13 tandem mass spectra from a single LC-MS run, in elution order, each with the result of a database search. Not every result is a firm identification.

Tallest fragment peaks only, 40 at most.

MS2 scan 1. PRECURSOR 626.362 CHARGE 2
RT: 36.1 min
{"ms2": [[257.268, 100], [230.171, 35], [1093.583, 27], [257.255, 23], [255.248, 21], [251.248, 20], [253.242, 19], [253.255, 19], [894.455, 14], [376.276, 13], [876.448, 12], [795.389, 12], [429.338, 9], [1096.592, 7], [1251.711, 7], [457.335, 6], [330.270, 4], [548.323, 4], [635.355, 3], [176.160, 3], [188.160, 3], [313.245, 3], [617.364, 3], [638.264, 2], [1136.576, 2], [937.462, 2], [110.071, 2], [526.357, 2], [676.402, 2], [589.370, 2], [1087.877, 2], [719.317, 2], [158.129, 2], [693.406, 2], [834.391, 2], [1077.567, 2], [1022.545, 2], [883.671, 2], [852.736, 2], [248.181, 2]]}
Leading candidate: K[+229.1629]VC[+57.0215]SGDK[+229.1629]
Est. probability: 60%
Other contenders: [+229.1629]-KVC[+57.0215]SGDK[+229.1629] (25%); anything else (15%)
The doubt is over which residue is modified.
Peak annotations (first sequence):
230.171  tag ion
894.455  y6
376.276  y1
876.448  b6
795.389  y5
429.338  a2
1251.711  precursor
457.335  b2
330.270  a1
548.323  y3
635.355  y4
617.364  b3
589.370  a3

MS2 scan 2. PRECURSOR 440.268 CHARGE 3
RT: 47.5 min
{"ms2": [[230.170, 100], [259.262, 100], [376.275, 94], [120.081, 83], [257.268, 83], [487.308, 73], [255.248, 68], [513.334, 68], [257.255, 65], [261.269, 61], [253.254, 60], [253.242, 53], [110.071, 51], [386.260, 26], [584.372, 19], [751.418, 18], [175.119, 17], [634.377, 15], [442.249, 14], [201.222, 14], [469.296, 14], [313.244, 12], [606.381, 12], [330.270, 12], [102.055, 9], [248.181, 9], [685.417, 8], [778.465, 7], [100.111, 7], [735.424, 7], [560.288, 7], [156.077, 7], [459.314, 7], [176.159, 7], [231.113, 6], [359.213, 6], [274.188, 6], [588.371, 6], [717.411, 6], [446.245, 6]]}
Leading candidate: EK[+229.1629]FTAHK[+229.1629]
Est. probability: 99%
Formula: C55[13C]8H101N13[15N]2O15
Peak annotations:
230.170  tag ion
376.275  y1
120.081  Imm-F
487.308  b2
513.334  y2
110.071  Imm-H
584.372  y3
634.377  b3
469.296  b2-H2O
606.381  a3
102.055  a1
685.417  y4
735.424  b4
459.314  a2
359.213  b4-H2O^2+
717.411  b4-H2O

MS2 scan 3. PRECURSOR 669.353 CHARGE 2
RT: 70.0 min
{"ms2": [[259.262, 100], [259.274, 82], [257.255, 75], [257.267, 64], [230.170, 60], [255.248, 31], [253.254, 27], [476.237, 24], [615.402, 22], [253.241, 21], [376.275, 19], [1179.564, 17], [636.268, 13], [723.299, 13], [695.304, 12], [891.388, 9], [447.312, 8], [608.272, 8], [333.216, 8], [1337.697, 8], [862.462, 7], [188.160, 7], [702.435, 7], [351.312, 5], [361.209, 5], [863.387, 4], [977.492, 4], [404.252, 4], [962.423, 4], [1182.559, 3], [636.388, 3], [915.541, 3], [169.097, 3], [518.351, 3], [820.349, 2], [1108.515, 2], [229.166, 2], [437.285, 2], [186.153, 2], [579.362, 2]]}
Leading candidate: [+229.1629]-MDC[+57.0215]SPAAK[+229.1629]
Est. probability: 99%
Formula: C50[13C]8H98N12[15N]2O17S2 | Source protein: Vitellogenin (MGAL_10B083961, A0A8B6F3S5) | Residues: 2287-2294
Peak annotations:
230.170  tag ion
476.237  b2
615.402  y4
376.275  y1
636.268  b3
723.299  b4
695.304  a4
891.388  b6
447.312  y2
608.272  a3
333.216  a1
1337.697  precursor
862.462  y6
702.435  y5
361.209  b1
977.492  y7
962.423  b7
518.351  y3
820.349  b5

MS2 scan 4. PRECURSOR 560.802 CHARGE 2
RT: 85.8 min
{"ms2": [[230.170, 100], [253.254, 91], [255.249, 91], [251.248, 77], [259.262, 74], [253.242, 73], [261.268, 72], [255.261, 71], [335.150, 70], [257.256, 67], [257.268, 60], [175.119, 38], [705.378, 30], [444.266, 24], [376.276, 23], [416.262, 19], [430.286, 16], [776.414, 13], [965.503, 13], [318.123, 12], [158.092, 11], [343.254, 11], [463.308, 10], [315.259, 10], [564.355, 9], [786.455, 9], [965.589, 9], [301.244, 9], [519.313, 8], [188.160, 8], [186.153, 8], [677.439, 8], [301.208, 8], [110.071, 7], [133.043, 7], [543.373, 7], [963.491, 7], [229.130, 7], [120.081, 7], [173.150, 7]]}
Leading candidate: [+229.1629]-LSIAGN[+0.9840]C[+57.0215]R
Est. probability: 98%
Formula: C43[13C]4H82N13[15N]O15S | Source protein: NADH-ubiquinone oxidoreductase 75 kDa subunit, mitochondrial (MGAL_10B061494, A0A8B6H6W6)
Peak annotations:
230.170  tag ion
335.150  y2
175.119  y1
430.286  b2
318.123  y2-NH3
158.092  y1-NH3
343.254  b1
315.259  a1
786.455  b6
133.043  Imm-C(cam)
543.373  b3

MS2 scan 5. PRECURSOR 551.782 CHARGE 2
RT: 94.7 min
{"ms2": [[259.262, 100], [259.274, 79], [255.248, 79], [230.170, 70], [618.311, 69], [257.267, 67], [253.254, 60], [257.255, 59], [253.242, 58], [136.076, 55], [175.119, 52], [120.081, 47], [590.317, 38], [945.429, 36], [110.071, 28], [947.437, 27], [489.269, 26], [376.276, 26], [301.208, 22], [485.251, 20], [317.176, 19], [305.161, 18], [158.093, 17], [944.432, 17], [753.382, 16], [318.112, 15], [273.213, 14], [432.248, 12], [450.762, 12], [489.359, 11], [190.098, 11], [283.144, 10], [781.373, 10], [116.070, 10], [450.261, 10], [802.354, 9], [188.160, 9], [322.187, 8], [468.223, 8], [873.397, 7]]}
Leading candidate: [+229.1629]-AMGEYFR
Est. probability: 99%
Formula: C47[13C]4H76N11[15N]O13S | Source protein: ATP synthase subunit alpha (MGAL_10B056553, A0A8B6CRC1) | Residues: 293-299
Peak annotations:
230.170  tag ion
618.311  b4
136.076  Imm-Y
175.119  y1
120.081  Imm-F
590.317  a4
489.269  b3
301.208  b1
485.251  y3
305.161  y2-NH3
158.093  y1-NH3
753.382  a5
318.112  int(MGE)
273.213  a1
432.248  b2
781.373  b5
802.354  y6
322.187  y2
468.223  y3-NH3

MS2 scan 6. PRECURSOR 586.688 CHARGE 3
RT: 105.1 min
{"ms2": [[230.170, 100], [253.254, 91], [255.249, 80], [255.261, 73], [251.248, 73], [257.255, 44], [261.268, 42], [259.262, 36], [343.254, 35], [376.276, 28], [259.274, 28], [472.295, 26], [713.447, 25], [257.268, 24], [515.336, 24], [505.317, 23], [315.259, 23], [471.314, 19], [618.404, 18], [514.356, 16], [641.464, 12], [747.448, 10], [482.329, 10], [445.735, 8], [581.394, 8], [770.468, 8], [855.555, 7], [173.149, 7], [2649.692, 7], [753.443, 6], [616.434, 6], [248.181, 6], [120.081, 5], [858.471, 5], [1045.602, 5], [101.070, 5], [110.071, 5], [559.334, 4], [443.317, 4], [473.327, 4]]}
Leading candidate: [+229.1629]-RLVN[+0.9840]GIQELEK[+229.1629]
Est. probability: 95%
Formula: C72[13C]8H138N18[15N]2O23 | Source protein: Arginine kinase (MGAL_10B039074, A0A8B6G3L2) | Residues: 261-271
Peak annotations:
230.170  tag ion
376.276  y1
713.447  b4
505.317  y2
618.404  y3
747.448  y4
482.329  b2-NH3
581.394  b3-NH3
770.468  b5
753.443  b5-NH3
858.471  y5-NH3
1045.602  y7
101.070  Imm-Q

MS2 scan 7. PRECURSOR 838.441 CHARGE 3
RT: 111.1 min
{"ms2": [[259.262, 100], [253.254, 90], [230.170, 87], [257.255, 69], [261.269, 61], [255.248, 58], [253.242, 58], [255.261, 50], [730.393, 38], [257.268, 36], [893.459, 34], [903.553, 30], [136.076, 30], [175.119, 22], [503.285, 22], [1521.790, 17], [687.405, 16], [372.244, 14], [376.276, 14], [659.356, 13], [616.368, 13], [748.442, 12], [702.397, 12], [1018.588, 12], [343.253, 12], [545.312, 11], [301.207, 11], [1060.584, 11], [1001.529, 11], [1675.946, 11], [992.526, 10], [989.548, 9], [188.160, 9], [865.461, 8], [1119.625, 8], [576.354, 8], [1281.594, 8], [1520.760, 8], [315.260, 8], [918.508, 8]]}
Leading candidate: [+229.1629]-LSDGGAYVC[+57.0215]EITN[+0.9840]GK[+229.1629]NTVR
Est. probability: 98%
Formula: C101[13C]8H179N27[15N]2O36S | Source protein: Obscurin-RhoGEF (MGAL_10B050380, A0A8B6D3Z8) | Residues: 2297-2315
Peak annotations:
230.170  tag ion
730.393  b6
893.459  b7
903.553  y6
136.076  Imm-Y
175.119  y1
1521.790  y11
659.356  b5
702.397  a6
1018.588  y7
343.253  b1
545.312  b3
992.526  b8
865.461  a7
1119.625  y8
1281.594  b10
315.260  a1

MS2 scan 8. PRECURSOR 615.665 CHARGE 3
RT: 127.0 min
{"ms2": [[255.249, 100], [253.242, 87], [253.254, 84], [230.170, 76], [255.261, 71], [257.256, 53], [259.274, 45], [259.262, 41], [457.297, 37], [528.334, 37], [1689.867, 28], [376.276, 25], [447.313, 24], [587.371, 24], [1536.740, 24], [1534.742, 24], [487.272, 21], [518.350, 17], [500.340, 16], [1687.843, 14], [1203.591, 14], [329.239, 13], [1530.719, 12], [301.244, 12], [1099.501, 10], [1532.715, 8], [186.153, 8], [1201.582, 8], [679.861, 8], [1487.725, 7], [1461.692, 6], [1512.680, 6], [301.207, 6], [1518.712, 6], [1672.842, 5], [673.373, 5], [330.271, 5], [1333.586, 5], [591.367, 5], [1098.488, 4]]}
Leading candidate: [+229.1629]-AADVSLSLMDQSK[+229.1629] plus a sodium ion in place of a proton (+21.982 Da), site not determined
Est. probability: 30%
Other contenders: anything else (70%)
Peak annotations:
230.170  tag ion
376.276  y1
487.272  b3
679.861  y10^2+
301.207  b1
673.373  b5
591.367  y3

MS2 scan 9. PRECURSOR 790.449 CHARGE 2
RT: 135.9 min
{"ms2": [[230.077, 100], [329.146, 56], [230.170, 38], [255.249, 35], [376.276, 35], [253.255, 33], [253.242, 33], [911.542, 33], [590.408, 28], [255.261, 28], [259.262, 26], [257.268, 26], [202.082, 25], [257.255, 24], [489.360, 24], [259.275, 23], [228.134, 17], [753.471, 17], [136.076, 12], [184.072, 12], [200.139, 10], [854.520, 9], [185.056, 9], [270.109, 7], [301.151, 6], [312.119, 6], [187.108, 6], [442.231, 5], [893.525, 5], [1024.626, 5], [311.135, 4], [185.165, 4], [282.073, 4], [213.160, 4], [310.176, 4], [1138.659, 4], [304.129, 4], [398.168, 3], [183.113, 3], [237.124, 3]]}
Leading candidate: NDVLNLGTYTLK[+229.1629]
Est. probability: 99%
Formula: C68[13C]4H119N16[15N]O22 | Source protein: Protocadherin Fat 4 (MGAL_10B040811, A0A8B6CNR6) | Residues: 559-570
Peak annotations:
230.077  b2
329.146  b3
230.170  tag ion
376.276  y1
911.542  y6
590.408  y3
202.082  a2
489.360  y2
228.134  int(LN)
753.471  y4
136.076  Imm-Y
200.139  int(LN-CO)
854.520  y5
301.151  a3
312.119  b3-NH3
442.231  b4
893.525  y6-H2O
1024.626  y7
311.135  b3-H2O
185.165  int(VL-CO)
213.160  int(VL)
1138.659  y8

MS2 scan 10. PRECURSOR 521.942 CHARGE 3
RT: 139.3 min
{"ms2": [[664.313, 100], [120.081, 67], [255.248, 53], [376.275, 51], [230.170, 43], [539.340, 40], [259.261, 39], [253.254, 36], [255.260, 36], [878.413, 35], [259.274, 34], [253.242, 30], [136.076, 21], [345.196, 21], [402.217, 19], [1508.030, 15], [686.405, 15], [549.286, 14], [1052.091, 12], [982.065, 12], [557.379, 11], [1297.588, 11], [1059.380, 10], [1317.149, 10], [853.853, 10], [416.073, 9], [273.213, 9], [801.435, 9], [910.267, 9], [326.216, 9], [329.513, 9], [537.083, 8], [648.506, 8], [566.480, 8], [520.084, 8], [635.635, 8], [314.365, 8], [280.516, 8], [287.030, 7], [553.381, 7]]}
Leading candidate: [+229.1629]-N[+0.9840]GFDVDFYK[+229.1629]
Est. probability: 99%
Formula: C68[13C]8H108N12[15N]2O21 | Source protein: Vitellogenin (MGAL_10B083961, A0A8B6F3S5) | Residues: 894-902
Peak annotations:
664.313  b4
120.081  Imm-F
376.275  y1
230.170  tag ion
539.340  y2
878.413  b6
136.076  Imm-Y
345.196  b1
402.217  b2
686.405  y3
549.286  b3
801.435  y4

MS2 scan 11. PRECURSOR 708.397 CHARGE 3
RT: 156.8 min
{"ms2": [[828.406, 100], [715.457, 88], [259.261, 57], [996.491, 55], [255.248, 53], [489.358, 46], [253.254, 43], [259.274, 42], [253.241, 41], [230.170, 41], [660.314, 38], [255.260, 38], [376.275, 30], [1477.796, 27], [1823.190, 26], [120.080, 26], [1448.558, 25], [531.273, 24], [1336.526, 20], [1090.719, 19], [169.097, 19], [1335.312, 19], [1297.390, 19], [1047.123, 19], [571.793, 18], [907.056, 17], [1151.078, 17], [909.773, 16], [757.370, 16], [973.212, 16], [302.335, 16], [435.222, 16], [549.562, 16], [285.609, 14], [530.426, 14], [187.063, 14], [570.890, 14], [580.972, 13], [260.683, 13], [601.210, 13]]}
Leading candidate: [+229.1629]-WDEPAPAVAELPEIK[+229.1629]
Est. probability: 99%
Formula: C93[13C]8H157N19[15N]2O28 | Source protein: Small subunit ribosomal protein S5e (MGAL_10B090487, A0A8B6CES0) | Residues: 5-19
Peak annotations:
828.406  b5
715.457  y4
996.491  b7
489.358  y2
230.170  tag ion
660.314  b3
376.275  y1
531.273  b2
757.370  b4

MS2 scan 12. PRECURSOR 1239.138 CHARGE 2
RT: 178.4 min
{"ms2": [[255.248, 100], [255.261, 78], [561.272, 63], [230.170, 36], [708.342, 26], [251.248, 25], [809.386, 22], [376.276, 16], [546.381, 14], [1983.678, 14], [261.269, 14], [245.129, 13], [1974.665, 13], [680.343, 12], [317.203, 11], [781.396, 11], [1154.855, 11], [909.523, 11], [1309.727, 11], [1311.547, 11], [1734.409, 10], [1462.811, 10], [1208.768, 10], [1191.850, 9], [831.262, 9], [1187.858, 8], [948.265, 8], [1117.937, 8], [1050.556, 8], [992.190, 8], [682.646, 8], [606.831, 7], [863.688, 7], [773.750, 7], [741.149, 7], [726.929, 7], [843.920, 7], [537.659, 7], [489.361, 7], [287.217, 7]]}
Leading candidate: [+229.1629]-SEDFTPFMVN[+0.9840]GIYAEGLK[+229.1629]
Est. probability: 85%
Other contenders: anything else (15%)
Formula: C108[13C]8H175N21[15N]2O34S | Source protein: Profilin (MGAL_10B003541, A0A8B6DWF4) | Residues: 76-93
Peak annotations:
561.272  b3
230.170  tag ion
708.342  b4
809.386  b5
376.276  y1
546.381  y3
680.343  a4
317.203  b1
781.396  a5
909.523  y6
489.361  y2

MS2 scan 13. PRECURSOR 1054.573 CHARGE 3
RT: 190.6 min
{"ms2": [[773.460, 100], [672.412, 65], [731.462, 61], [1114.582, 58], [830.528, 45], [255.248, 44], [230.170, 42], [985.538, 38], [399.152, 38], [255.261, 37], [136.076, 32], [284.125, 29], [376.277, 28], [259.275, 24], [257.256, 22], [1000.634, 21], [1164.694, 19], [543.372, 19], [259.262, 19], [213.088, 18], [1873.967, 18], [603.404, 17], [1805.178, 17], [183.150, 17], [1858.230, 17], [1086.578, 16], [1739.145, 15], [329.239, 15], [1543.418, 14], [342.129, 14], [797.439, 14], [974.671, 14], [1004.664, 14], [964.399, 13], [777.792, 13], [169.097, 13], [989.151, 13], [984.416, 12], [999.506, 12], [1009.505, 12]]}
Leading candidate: [+229.1629]-VTIETPDEPIYPADDLYGIVGANLK[+229.1629]
Est. probability: 90%
Formula: C139[13C]8H231N29[15N]2O45 | Source protein: 3-methylcrotonyl-CoA carboxylase beta subunit (MGAL_10B072787, A0A8B6H8P4) | Residues: 15-39
Peak annotations:
773.460  b5
672.412  b4
731.462  y5
1114.582  b8
830.528  y6
230.170  tag ion
985.538  b7
399.152  int(PADD)
136.076  Imm-Y
284.125  int(PAD)
376.277  y1
1000.634  y8
543.372  b3
213.088  int(PD)
603.404  y3
329.239  b1
342.129  int(PDE)
169.097  int(PA)

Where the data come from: The sample is from Mytilus galloprovincialis. Sample details: material: oocytes; multiplexed conditions: seawater control, DMSO 1.5 M, ethylene glycol 1.5 M, each cryoprotectant with flash freezing or monitored slow freezing; fraction: 4. The proteins underwent trypsin digestion. Which instrument? LTQ Orbitrap Elite.